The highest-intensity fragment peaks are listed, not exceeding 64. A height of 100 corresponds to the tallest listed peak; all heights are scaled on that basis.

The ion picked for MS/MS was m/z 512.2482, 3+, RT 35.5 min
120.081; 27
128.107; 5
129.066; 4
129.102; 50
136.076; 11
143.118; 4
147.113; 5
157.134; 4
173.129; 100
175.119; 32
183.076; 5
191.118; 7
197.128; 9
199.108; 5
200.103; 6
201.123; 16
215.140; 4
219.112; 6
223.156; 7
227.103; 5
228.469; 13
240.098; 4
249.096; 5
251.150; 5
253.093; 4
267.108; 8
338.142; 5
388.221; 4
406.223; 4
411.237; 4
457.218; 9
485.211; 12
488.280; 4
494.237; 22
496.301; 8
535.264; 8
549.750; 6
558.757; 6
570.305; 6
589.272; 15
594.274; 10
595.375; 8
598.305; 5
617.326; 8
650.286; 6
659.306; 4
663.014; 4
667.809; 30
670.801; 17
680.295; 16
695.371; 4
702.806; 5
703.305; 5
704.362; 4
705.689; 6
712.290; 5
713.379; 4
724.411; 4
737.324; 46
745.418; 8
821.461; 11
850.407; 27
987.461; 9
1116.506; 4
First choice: TVFAEHISDECKR
Confidence: near certain
Mods: none; Calculated mass: 1533.7246 Da; Precursor error: -1.2 ppm; Share of listed intensity explained: 57%; Cleavages seen: 10 of 12; From protein: Large ribosomal subunit protein uL3 (RPL3, P39023); Taxon: Homo sapiens
Annotation:
m/z 173.129: a2
m/z 737.324: y6
m/z 175.119: y1
m/z 667.809: y11++
m/z 850.407: y7
m/z 120.081: immonium F
m/z 494.237: y8++
m/z 201.123: b2
m/z 485.211: int FAEH
m/z 594.274: y10++
m/z 987.461: y8
m/z 535.264: y4
m/z 267.108: int EH
m/z 191.118: int FA-CO
m/z 223.156: int HI-CO
m/z 219.112: int FA
m/z 558.757: y9++
m/z 549.750: y9-H2O++
m/z 650.286: y5
m/z 251.150: int HI
m/z 338.142: int AEH
m/z 249.096: int EH-H2O
m/z 406.223: y3
m/z 1116.506: y9

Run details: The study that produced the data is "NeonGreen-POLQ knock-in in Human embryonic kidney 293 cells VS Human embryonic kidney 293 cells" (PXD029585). The sample was prepared from Homo sapiens. Recorded for this sample: strain: HEK-293T; material: nuclear extract; extract: mNeonGreen-Trap immunoprecipitation. enzyme=trypsin. The peptide ions were fragmented by HCD; the mass spectrometer was Orbitrap Exploris 480.